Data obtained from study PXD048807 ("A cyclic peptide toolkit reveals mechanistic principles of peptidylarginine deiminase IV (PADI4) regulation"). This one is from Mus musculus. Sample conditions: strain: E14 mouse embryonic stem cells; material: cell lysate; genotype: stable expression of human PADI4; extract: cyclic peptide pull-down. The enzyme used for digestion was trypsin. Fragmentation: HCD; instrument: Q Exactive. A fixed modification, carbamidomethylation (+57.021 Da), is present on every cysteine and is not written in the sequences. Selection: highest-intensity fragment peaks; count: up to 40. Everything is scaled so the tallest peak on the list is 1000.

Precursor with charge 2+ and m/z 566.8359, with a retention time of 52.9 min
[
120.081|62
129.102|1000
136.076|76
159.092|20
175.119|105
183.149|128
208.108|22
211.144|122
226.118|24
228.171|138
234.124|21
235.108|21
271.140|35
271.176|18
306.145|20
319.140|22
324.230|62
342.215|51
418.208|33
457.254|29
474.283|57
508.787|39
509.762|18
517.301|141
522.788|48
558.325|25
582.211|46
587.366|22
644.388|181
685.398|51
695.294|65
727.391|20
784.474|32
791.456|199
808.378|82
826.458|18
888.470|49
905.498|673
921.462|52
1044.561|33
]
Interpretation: VKNFGIWLR
Match probability: 99%
Chemical formula: C55H85N15O11
Monoisotopic mass: 1131.6553 Da
Error: +1.7 ppm
Explained intensity: 51%
Protein: Large ribosomal subunit protein eL20 (Rpl18a, P62717)
Location: 75-83
Organism: Mus musculus
Residues the ladder does not order: W7-L8
Fragment matches:
120.08: imm. F
159.09: imm. W
175.12: y1
211.14: b2-NH3
228.17: b2
271.18: y2-NH3
319.14: internal NFG
342.22: b3
457.25: y3-NH3
474.28: y3
508.79: y8-NH3^2
517.30: y8^2
558.33: parent-NH3^2
587.37: y4
644.39: y5
791.46: y6
888.47: y7-NH3
905.50: y7
Likely interfering peptide: LPLLLSCCR, charge 2, m/z 566.31; its peaks: b3 324.23, y4 582.21, y5 695.29, y6 808.38, y7 921.46